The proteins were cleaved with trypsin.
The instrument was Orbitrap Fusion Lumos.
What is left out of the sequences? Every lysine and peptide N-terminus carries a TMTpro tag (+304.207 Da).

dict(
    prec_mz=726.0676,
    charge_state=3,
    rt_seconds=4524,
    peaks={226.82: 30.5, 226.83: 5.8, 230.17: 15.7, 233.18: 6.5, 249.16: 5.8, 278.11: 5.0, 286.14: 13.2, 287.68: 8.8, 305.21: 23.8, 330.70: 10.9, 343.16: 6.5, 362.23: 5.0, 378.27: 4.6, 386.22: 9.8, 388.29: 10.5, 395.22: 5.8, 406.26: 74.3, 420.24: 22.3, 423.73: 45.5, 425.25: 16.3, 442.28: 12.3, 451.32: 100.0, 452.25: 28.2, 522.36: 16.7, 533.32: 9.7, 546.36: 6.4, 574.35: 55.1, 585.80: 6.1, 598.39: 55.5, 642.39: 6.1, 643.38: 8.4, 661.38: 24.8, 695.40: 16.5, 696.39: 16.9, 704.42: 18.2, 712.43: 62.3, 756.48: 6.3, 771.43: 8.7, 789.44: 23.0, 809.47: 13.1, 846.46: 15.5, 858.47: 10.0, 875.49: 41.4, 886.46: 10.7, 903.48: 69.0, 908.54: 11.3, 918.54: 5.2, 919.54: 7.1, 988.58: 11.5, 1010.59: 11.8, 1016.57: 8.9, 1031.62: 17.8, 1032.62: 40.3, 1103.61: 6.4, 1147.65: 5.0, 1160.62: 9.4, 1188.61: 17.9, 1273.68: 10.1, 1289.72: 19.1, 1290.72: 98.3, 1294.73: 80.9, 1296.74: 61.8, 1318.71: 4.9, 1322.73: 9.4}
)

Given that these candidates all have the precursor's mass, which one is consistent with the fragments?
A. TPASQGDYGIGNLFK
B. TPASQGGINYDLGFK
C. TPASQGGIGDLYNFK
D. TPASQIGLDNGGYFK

Option: C; peptide: TPASQGGIGDLYNFK.

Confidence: 0.99
Labelled peaks: int(YN) (278.11); int(IGD) (286.14); intact tag (305.21); int(GIGD) (343.16); a1 (378.27); b1 (406.26); y1 (451.32); a3 (546.36); b3 (574.35); y2 (598.39); b4-18 (643.38); b4 (661.38); y3-17 (695.40); y3 (712.43); b5-18 (771.43); b5 (789.44); b6 (846.46); y4-17 (858.47); y4 (875.49); b7-17 (886.46); b7 (903.48); y5 (988.58); b8 (1016.57); y6 (1103.61); y7 (1160.62); b10 (1188.61)